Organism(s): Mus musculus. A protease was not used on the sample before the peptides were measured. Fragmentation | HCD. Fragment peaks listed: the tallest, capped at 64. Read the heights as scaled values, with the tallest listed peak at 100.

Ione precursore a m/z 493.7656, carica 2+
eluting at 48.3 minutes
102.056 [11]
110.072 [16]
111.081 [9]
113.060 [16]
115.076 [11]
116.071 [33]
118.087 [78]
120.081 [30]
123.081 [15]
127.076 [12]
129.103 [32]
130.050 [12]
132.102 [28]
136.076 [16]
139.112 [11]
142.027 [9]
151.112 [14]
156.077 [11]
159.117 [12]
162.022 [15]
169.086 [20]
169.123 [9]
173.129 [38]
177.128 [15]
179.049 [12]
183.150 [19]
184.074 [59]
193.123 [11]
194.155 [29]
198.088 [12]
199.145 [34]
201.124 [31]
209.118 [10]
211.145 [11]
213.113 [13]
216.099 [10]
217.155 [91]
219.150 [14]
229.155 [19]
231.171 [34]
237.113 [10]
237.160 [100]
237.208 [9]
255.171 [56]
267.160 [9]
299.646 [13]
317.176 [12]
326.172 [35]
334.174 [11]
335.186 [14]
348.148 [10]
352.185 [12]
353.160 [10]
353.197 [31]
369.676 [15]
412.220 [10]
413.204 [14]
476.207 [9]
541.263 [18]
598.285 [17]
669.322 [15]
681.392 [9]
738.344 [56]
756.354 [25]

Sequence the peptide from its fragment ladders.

In neutral form, the 2+ precursor at m/z 493.7656 has a mass of 985.517 Da.

b fragments, read from the N-terminus, starting with one proton (1.007):
b2 211.145: +210.138 = a mass that would fit L/I + P
b3 326.172: +115.027 = D
b4 413.204: +87.032 = S
b5 541.263: +128.059 = Q
b6 598.285: +57.022 = G
b7 669.322: +71.037 = A
b8 756.354: +87.032 = S
What remains between the final b ion and the whole peptide (MH+, less water)? 212.16 = a mass that would fit L/I + V

Combined: [210.138]DSQGAS[212.16]. These steps give only the mass of each gap.

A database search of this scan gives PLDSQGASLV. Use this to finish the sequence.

210.138 Da is PL, whose residues add up to 210.137.
212.16 Da is LV, whose residues add up to 212.152.
Its calculated mass is 985.508 Da, and the precursor gives 985.517.

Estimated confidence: 0.99
Peak annotations: y_1 (118.087), y_2 (231.171), b_2 (211.145), b_3 (326.172), b_4 (413.204), b_5 (541.263), b_6 (598.285), b_7 (669.322), b_8 (756.354), b_8-H2O (738.344), a_2 (183.150), int. GAS-H2O (198.088), int. GAS (216.099)